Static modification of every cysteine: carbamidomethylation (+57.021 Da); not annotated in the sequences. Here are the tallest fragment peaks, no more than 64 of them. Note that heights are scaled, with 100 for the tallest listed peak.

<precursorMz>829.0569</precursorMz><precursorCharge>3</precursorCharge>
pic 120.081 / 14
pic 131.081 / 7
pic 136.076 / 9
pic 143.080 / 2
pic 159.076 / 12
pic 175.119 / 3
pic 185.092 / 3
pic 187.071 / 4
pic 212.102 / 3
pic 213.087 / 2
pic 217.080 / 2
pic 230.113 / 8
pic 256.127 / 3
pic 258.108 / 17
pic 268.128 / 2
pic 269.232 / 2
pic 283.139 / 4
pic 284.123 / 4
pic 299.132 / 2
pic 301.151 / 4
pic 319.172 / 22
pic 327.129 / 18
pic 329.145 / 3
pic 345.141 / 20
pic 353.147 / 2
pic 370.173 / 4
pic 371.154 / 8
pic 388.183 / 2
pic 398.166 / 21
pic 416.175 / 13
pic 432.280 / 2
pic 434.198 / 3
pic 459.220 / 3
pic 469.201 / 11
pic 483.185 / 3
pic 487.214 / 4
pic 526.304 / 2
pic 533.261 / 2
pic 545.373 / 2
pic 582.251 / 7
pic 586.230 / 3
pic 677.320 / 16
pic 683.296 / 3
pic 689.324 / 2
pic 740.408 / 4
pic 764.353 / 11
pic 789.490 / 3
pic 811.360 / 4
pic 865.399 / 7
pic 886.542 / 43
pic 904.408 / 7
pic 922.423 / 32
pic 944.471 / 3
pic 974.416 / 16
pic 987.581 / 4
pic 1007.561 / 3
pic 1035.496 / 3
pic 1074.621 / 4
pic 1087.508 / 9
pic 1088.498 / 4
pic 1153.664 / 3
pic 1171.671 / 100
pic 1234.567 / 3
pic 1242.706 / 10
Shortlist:
1. TDEHVTQYLFSELGTSGSVDGSR (confidence 99%)
Modifications: none; Molecular formula: C105H161N29O41; Calculated mass: 2484.1405 Da; Neutral mass: 2484.149 Da; Order taken from the database: T1-D2, E3-H4, S11-E12, G17-S18, G21-S22
Assignments:
175.119,y1
319.172,y3
434.198,y4
533.261,y5
677.320,y7
764.353,y8
865.399,y9
922.423,y10
1035.496,y11
217.080,b2
483.185,b4
582.251,b5
683.296,b6
811.360,b7
974.416,b8
1087.508,b9
1234.567,b10
904.408,y10-H2O
120.081,imm F
136.076,imm Y

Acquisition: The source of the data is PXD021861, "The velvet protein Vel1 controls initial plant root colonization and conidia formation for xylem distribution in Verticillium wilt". Source organism: Verticillium dahliae JR2. Mycelium grown 72 h in potato dextrose medium; lysate GFP-Trap pull-down, glycine elution, chloroform-methanol precipitation, RapiGest, trypsin digestion, StageTip cleanup; nanoLC on PepMap C18 50 cm column, Q Exactive HF, HCD, label-free quantification. Experimental condition: strain: JR2; material: mycelium; medium: potato dextrose medium; time: 72 h growth; extract: GFP-Trap affinity pull-down. Digestion protease: trypsin. Recorded on Q Exactive HF. The peak lists were processed by MaxQuant, which moves fragments of known charge to their 1+ m/z.